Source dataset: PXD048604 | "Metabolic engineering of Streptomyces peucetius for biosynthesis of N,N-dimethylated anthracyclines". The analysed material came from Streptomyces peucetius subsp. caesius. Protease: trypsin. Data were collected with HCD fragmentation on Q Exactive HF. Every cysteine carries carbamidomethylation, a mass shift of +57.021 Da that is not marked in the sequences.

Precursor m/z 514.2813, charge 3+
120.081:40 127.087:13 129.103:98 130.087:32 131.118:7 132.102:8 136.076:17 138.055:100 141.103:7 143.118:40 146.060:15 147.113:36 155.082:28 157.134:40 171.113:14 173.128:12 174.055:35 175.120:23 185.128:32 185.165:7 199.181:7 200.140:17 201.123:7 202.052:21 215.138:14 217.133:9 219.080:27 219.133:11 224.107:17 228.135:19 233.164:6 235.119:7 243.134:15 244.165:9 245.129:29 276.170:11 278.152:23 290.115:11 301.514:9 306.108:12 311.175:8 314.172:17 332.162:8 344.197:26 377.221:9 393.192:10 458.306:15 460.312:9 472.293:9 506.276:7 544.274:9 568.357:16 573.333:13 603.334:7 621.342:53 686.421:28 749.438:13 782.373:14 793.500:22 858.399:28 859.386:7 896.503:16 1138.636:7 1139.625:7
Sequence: AM(+15.99)ALELFKPFVMK - very strong
Molecular formula: C73H117N15O17S2
Calculated monoisotopic mass: 1539.8193 Da
Precursor error: +1.8 ppm
Measured neutral mass: 1539.822 Da
Order taken from the database: A1-M2, E5-L6, P9-F10
Labelled peaks: 120.081 is imm. F; 129.103 is y1-H2O+; 130.087 is y1-NH3+; 147.113 is y1+; 155.082 is b2-CH4SO+; 219.080 is b2+; 278.152 is y2+; 290.115 is b3+; 311.175 is y5++; 314.172 is internal-ALE; 332.162 is internal-M(+15.99)AL; 344.197 is internal-PFV; 377.221 is y3+; 472.293 is internal-KPFV; 506.276 is y4-H2O+; 621.342 is y5+; 749.438 is y6+; 896.503 is y7+; 1138.636 is y9+
Likely also present: GGLILDIGLR, 2+, precursor 513.82. Ions: 175.120 is y1+; 228.135 is b3+; 458.306 is y4+; 573.333 is y5+; 686.421 is y6+